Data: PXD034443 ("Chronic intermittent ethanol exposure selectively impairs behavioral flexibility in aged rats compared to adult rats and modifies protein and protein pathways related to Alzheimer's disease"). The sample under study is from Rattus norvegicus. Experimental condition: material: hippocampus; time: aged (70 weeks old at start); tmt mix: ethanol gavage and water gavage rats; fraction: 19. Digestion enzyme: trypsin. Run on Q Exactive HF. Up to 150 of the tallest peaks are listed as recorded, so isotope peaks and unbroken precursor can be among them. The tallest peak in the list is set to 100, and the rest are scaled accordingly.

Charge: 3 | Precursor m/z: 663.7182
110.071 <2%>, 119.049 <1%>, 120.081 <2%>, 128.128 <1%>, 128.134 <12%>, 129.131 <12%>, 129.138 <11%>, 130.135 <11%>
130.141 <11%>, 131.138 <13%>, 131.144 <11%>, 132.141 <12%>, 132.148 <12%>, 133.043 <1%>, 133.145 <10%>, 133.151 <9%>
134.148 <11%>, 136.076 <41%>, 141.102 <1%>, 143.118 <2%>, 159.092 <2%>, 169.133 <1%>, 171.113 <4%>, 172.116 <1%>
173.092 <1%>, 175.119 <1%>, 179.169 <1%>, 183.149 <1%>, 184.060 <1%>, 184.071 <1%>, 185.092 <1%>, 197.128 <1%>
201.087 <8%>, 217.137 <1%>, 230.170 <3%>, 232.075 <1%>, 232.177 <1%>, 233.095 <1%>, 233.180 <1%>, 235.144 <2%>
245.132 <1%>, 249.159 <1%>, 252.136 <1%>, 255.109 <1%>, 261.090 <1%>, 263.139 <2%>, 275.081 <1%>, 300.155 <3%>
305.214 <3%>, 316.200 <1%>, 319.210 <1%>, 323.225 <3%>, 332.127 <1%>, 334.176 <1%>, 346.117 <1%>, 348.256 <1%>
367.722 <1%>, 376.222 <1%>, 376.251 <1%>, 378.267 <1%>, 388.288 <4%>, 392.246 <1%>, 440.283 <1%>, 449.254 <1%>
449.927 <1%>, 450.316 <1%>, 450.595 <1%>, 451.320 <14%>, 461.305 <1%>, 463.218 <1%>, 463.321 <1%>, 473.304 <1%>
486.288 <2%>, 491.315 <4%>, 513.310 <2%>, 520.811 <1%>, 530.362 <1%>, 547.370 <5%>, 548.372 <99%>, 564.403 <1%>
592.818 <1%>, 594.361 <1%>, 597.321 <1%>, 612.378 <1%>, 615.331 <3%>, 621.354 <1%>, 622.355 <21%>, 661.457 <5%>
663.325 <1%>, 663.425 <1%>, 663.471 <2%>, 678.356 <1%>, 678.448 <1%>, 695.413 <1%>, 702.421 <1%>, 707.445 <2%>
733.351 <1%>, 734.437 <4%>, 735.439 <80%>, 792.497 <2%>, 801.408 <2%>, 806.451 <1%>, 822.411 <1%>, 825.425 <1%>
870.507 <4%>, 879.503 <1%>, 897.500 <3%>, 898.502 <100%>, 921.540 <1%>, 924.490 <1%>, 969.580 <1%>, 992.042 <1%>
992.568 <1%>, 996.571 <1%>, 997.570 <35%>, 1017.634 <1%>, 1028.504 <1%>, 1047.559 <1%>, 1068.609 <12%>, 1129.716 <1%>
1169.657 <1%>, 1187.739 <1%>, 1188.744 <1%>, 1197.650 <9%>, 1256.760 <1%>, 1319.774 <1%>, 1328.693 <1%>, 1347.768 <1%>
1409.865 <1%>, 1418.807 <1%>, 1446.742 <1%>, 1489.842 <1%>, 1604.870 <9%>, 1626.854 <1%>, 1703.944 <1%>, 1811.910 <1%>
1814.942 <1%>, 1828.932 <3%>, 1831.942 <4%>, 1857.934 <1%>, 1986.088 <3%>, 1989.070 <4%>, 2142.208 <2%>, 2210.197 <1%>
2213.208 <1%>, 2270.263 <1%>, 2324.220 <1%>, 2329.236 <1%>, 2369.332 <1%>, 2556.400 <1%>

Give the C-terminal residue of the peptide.
Lysine, K.

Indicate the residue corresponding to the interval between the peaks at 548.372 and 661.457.
Gap of 113.085 observed, consistent with residue mass 113.084 for leucine or isoleucine (L/I).

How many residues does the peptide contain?
The peptide is 12 residues long.

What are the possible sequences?
[TMTpro]-SVMLYVAEMIPK[TMTpro] (prob. 0.99)

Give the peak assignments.
m/z 128.128: reporter ion
m/z 128.134: reporter ion
m/z 129.131: reporter ion
m/z 129.138: reporter ion
m/z 130.135: reporter ion
m/z 130.141: reporter ion
m/z 131.138: reporter ion
m/z 131.144: reporter ion
m/z 132.141: reporter ion
m/z 132.148: reporter ion
m/z 133.145: reporter ion
m/z 133.151: reporter ion
m/z 134.148: reporter ion
m/z 136.076: Imm-Y
m/z 143.118: internal VA-CO
m/z 171.113: internal VA
m/z 172.116: internal VA isotope
m/z 173.092: internal AE-CO
m/z 201.087: internal AE
m/z 217.137: internal ML-CO
m/z 233.095: internal EM-CO
m/z 235.144: internal YV-CO
m/z 245.132: internal ML
m/z 261.090: internal EM
m/z 263.139: internal YV
m/z 300.155: internal VAE
m/z 305.214: intact tag
m/z 332.127: internal AEM
m/z 334.176: internal YVA
m/z 376.222: internal LYV
m/z 392.246: b1
m/z 451.320: y1
m/z 463.218: internal YVAE
m/z 463.321: a2
m/z 473.304: b2-H2O
m/z 491.315: b2
m/z 530.362: y2-H2O
m/z 548.372: y2
m/z 594.361: a3
m/z 622.355: b3
m/z 661.457: y3
m/z 707.445: a4
m/z 735.439: b4
m/z 792.497: y4
m/z 870.507: a5
m/z 898.502: b5
m/z 921.540: y5
m/z 969.580: a6
m/z 992.568: y6
m/z 997.570: b6
m/z 1068.609: b7
m/z 1169.657: a8
m/z 1197.650: b8
m/z 1328.693: b9

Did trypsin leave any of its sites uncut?
No missed sites.

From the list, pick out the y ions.
y1, y2, y3, y4, y5 and y6.

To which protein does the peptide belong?
Signal recognition particle 19 kDa protein (Srp19, A0A8I6AFH8), residues 103 to 114; it is shared, with other genes numbering 1.